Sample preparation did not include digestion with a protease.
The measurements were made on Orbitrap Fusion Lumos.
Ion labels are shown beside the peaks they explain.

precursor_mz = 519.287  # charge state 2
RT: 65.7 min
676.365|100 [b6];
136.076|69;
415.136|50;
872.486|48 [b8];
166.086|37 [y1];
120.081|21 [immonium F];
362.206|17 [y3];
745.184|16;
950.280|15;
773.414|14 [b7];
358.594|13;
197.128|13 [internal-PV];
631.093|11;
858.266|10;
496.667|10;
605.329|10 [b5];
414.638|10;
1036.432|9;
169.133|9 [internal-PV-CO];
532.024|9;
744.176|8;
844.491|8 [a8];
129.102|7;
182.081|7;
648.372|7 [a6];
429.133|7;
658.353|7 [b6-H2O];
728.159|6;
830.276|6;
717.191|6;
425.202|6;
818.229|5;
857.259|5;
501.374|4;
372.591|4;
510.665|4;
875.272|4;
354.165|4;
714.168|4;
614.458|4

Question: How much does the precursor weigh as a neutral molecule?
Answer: That works out to 1036.559 Da: (m/z − 1.00728) × 2.

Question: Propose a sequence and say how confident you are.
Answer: KESFLAPVF
Probability: 0.99

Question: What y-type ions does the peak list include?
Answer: y1 and y3.